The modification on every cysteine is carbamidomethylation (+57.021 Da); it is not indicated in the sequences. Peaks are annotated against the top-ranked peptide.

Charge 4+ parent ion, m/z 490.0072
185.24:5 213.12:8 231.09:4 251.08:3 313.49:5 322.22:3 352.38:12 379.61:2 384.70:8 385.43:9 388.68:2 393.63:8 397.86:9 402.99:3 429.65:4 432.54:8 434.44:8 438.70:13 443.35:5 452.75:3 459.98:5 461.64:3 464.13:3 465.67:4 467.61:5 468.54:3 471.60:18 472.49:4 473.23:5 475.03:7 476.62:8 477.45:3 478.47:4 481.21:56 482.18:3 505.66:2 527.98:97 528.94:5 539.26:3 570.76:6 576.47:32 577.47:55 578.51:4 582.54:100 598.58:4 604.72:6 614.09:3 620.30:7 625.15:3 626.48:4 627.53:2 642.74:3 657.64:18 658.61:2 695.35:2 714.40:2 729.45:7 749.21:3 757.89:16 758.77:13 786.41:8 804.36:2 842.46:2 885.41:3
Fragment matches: y7++ (397.86) | y8++ +M(+15.99) (471.60) | y9++ +L (527.98) | y9+++ (352.38) | y10++ +V (577.47) | y10+++ (385.43) | y11++ +C (657.64) | y11+++ (438.70) | y13++ +GS (729.45) | y14++ +G (757.89) | b2 +VL (213.12) | b8 (804.36) | b6-H2O (539.26) | b8-H2O (786.41) | a2 (185.24) | b11++ or y16+++ (582.54)
Possible identities:
1. VLTEGGSCVLM(+15.99)SHLGRPK (confidence 99%)
Elemental formula: C82H141N25O26S2
Theoretical neutral mass: 1955.9921 Da
Cleavages seen: 8 of 17
Order not fixed by the main ion series: V1-L2, T3-E4, G6-S7, S12-K18

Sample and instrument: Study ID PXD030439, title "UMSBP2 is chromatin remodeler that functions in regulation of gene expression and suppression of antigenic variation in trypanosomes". Organism: Trypanosoma brucei. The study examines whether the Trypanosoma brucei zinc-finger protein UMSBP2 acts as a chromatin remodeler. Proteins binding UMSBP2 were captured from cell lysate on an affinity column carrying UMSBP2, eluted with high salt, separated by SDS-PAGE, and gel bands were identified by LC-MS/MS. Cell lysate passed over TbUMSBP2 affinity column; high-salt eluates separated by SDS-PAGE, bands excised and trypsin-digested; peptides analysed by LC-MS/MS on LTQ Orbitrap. Recorded for this sample: material: cell lysate; treatment: affinity pull-down with TbUMSBP2 bait; extract: high-salt eluate, SDS-PAGE gel band, tryptic digest. The enzyme used for digestion was trypsin. Instrument used: LTQ Orbitrap. Fragmentation used: CID. Low-resolution MS/MS; allow 0.5 m/z on fragment masses.